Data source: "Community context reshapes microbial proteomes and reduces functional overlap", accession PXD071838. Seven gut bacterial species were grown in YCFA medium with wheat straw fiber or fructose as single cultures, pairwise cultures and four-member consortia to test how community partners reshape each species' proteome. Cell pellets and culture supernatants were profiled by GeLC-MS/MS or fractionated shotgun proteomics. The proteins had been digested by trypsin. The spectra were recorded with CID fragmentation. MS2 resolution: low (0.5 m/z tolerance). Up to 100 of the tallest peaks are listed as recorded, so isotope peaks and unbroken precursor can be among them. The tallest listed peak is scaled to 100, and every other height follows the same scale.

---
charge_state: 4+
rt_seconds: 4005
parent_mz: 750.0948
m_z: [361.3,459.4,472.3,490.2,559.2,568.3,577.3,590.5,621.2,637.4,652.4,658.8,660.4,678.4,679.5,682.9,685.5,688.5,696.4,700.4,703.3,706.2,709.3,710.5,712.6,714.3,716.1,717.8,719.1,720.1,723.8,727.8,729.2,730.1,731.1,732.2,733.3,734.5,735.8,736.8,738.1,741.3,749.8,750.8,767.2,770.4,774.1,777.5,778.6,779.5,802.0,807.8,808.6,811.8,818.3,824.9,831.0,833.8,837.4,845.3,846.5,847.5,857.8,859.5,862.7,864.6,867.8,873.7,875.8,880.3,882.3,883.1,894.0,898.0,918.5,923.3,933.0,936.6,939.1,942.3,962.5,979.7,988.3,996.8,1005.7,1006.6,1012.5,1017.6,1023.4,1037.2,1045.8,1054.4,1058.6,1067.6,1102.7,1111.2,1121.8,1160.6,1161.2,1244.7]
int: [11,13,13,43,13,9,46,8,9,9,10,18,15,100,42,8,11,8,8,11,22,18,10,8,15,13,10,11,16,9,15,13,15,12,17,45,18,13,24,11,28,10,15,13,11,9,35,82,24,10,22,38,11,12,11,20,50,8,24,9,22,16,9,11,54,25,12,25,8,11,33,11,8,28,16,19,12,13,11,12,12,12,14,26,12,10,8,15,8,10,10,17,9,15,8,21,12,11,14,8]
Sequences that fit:
1. NSEGVYTLAADQNADNVTEDIVTSEEGR	90%
Calculated mass: 2996.3483 Da
Mass error: +0.6 ppm
Cleavages seen: 8 of 27
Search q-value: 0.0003
Protein: LPXTG-motif cell wall anchor domain-containing protein/fimbrial isopeptide formation D2 domain-containing protein (SAMN02745229_01516, A0A1M5YIL5)
Position in protein: 378-405
Measured neutral mass: 2996.350 Da
Order not shown by the fragments: N1-L8, A9-D11, Q12-V17, T18-I21, E26-R28
Explained peaks:
y3 +EGR: 361.3
y4 +E: 490.2
y5 +S: 577.3
y6 +T: 678.4
y7 +V: 777.5
y17 2+: 939.1
y20 2+ +AAD: 1067.6
b8: 864.6
b17 2+: 882.3
b21 2+: 1111.2
b22 2+ +V: 1160.6
y6-H2O: 660.4
b9-NH3: 918.5
y6 isotope: 679.5
y7 isotope: 778.6